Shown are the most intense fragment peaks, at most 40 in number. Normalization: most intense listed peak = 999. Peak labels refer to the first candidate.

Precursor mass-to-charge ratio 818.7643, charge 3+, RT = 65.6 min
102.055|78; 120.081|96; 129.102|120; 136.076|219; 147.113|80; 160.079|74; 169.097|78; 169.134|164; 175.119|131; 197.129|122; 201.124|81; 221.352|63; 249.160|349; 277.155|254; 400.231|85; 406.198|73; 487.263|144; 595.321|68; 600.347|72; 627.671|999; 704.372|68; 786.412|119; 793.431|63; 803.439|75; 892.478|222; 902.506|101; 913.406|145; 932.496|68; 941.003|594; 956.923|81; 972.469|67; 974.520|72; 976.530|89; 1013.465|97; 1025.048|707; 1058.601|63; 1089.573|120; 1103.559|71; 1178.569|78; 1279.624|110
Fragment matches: imm E = 102.055, imm F = 120.081, imm Y = 136.076, int PA = 169.097, y1 = 175.119, a2 = 249.160, b2 = 277.155, b3 = 406.198, y14++ = 793.431, y16++ = 892.478, y17++ = 941.003, y18++ = 976.530, y19++ = 1025.048, y20++ = 1089.573
Sequences that fit:
#1 IYEPAPPTGPTQRPLETLGNFR	0.90
Modified residues: none
Elemental formula: C111H172N30O33
Calculated monoisotopic mass: 2453.2703 Da
Precursor error: +0.3 ppm
Intensity explained: 48%

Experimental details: Sample origin: Homo sapiens. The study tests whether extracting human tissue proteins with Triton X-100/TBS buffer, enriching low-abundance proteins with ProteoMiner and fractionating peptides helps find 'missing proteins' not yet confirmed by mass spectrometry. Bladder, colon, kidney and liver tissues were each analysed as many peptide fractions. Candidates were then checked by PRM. Recorded for this sample: material: bladder tissue; method: LC-MS/MS, Q Exactive HF. Precursor fragmentation: HCD.